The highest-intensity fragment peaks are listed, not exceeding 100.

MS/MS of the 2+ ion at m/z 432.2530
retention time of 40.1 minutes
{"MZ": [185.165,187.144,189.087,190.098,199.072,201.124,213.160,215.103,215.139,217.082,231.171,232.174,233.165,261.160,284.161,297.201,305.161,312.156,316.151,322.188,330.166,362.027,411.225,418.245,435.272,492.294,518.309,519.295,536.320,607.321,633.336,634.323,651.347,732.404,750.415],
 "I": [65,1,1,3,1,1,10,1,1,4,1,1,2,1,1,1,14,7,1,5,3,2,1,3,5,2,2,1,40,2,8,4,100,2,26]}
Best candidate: LVDTLFR
Probability: 99%
Mass error: +0.2 ppm; Bonds covered: 5 of 6; Source protein: Coproporphyrinogen-III oxidase (hemN, Q8KFF5); Organism: Chlorobaculum tepidum; Precursor neutral mass: 862.491 Da; Stretches of unproven order: F6-R7
Interpreted peaks: a2 at 185.17; internal-TL-CO at 187.14; internal-DT-CO at 189.09; internal-DT-H2O at 199.07; b2 at 213.16; internal-VD at 215.10; internal-TL at 215.14; internal-DT at 217.08; internal-LF-CO at 233.17; internal-LF at 261.16; y2-NH3 at 305.16; internal-DTL-H2O at 312.16; internal-VDT at 316.15; y2 at 322.19; internal-DTL at 330.17; b4-H2O at 411.23; y3-NH3 at 418.25; y3 at 435.27; y4-H2O at 518.31; y4-NH3 at 519.30; y4 at 536.32; y5-H2O at 633.34; y5-NH3 at 634.32; y5 at 651.35; y6-H2O at 732.40; y6 at 750.42

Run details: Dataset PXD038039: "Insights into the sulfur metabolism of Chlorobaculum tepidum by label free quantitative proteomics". Sample: Chlorobaculum tepidum TLS. The sample: material: extracellular sulfur globules; time: 20 hours post incubation. Enzymatic digestion was performed using trypsin. Fragmentation by HCD.